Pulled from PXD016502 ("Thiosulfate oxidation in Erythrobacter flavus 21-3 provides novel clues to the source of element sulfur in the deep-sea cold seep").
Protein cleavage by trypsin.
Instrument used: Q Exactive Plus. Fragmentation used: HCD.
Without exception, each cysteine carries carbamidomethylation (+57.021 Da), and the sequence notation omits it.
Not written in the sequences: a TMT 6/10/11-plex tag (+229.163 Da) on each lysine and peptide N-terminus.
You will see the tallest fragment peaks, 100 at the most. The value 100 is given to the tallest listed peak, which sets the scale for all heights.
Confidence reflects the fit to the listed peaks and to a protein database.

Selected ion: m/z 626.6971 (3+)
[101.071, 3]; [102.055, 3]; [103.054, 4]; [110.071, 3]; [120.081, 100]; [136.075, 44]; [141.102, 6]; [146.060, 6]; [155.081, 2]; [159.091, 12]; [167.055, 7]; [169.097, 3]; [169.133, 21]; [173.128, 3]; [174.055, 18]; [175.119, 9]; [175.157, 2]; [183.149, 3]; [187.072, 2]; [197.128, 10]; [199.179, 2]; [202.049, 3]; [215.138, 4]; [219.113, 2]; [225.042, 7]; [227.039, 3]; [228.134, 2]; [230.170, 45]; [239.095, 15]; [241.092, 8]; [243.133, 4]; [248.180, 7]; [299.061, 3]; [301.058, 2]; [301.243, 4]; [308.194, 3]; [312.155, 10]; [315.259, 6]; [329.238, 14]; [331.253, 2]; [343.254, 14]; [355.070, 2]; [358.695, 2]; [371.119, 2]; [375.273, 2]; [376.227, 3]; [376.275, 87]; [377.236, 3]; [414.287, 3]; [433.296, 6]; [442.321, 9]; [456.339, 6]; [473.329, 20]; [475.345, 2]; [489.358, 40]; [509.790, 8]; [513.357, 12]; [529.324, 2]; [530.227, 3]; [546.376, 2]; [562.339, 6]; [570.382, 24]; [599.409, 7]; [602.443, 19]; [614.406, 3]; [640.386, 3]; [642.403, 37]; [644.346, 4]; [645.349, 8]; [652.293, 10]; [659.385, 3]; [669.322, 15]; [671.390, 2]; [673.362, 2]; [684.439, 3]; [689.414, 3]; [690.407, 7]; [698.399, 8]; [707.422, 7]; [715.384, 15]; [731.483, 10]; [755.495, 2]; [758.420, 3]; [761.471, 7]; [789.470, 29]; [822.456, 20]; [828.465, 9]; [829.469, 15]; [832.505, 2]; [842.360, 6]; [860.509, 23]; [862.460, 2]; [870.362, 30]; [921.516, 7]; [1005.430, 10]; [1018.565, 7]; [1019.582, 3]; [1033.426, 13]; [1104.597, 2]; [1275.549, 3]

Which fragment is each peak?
{"376.275": "y1 +K", "489.358": "y2 +I", "707.422": "y3 +W[+31.9898]", "822.456": "y4 +D", "921.516": "y5 +V", "1018.565": "y6 +P", "509.790": "y6++", "343.254": "b1 +I", "456.339": "b2 +I", "513.357": "b3 +G", "642.403": "b4 +E", "789.470": "b5 +F", "860.509": "b6 +A", "689.414": "y3-H2O", "690.407": "y3-NH3", "315.259": "a1", "614.406": "a4", "761.471": "a5", "141.102": "internal AP-CO", "169.097": "internal AP", "169.133": "internal PV-CO", "187.072": "internal GE", "197.128": "internal PV", "219.113": "internal FA", "312.155": "internal PVD", "530.227": "internal PVDW[+31.9898]", "102.055": "imm E", "120.081": "imm F", "159.091": "imm W", "230.170": "whole tag"}

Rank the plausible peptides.
IIGEFAPVDW[+31.9898]IK
Confidence: strong

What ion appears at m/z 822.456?
Identity of m/z 822.456: y4 - the last 4 residues (DWIK), charge 1+.

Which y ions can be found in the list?
y1, y2, y3, y4, y5 and y6.